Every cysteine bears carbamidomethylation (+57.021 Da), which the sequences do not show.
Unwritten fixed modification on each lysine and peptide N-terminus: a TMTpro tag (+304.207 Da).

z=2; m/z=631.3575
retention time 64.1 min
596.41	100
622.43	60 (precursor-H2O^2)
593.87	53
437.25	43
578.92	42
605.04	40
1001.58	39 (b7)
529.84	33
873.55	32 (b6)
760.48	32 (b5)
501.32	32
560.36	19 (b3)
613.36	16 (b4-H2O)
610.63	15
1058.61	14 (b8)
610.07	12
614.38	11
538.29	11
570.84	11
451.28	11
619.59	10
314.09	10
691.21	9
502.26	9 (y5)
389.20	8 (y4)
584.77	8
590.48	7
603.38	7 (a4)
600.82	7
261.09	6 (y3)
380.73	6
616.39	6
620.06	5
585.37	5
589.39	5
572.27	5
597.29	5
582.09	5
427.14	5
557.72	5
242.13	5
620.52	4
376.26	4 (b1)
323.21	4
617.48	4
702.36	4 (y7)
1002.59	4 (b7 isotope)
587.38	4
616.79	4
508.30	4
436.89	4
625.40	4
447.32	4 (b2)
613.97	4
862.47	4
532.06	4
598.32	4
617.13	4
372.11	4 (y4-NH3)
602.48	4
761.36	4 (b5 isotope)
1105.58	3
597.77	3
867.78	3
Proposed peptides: {"AAIAELQGQG": "99%"}
Molecular formula: C48[13C]7H93N13[15N]2O18; Calculated monoisotopic mass: 1260.6999 Da; Error: +0.5 ppm; Backbone bonds with an ion: 7 of 9; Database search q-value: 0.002; Protein match: Isocitrate dehydrogenase [NADP] (KY5_1371c, A0A291Q3V9); Protein positions: 95-104; Protein's organism: Streptomyces formicae; Neutral mass: 1260.700 Da; Order not fixed by the main ion series: A4-E5, Q9-G10

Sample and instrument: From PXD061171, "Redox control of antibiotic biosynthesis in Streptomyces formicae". Sample origin: Streptomyces formicae. Experimental condition: material: whole-cell biomass; medium: SFM agar; time: 5 days growth. The sample was digested using trypsin. Instrument = Orbitrap Eclipse; fragmentation = CID. Fragment masses are of low resolution, good to about 0.5 m/z.